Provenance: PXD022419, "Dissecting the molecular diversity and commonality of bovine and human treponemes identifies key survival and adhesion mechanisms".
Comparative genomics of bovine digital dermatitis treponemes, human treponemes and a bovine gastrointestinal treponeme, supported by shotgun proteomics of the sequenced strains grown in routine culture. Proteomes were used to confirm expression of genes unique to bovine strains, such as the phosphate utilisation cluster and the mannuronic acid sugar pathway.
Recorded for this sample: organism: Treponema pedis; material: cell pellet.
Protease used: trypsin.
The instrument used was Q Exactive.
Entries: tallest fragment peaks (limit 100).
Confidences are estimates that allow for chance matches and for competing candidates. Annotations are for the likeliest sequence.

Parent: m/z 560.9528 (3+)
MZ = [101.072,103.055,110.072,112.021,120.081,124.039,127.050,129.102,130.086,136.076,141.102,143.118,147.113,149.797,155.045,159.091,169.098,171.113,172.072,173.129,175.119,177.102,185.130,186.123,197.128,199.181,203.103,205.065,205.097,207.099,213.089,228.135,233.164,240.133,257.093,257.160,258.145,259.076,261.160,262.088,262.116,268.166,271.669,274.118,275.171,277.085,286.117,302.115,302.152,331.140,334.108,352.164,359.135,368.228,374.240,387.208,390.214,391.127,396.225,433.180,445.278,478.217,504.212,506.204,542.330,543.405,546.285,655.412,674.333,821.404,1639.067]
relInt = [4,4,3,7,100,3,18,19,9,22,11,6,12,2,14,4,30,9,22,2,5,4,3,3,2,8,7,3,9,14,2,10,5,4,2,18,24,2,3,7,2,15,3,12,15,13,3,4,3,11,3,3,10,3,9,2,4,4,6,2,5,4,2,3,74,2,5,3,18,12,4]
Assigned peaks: 120.081: Imm-F, 542.330: y5, 169.098: int PA, 258.145: y2-NH3, 172.072: b2, 129.102: y1-H2O, 257.160: y2-H2O, 268.166: int PAV, 275.171: y2, 155.045: b2-NH3, 277.085: int M[Oxidation]E, 147.113: y1, 141.102: int PA-CO, 359.135: b4-NH3, 228.135: int VQ, 374.240: y3, 205.097: int FG, 171.113: int IG, 130.086: y1-NH3, 262.088: int GGM[Oxidation], 396.225: int PAVQ, 143.118: int IG-CO, 233.164: int FI-CO, 445.278: y4, 177.102: int FG-CO, 101.072: Imm-Q, 302.115: b3-NH3, 391.127: int GGM[Oxidation]E, 205.065: int GM[Oxidation], 271.669: y5++, 655.412: y6, 334.108: int GM[Oxidation]E, 506.204: b5-NH3, 261.160: int FI, 352.164: int FGF, 259.076: int M[Oxidation]E-H2O
Call: GNFGFIGGM[Oxidation]EIPAVQK
ID confidence: 90%
Close rivals: n/a
Elemental formula: C76H117N19O22S | Error: +1.5 ppm | Explained intensity: 70% | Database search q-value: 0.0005 | Observed mass: 1679.837 Da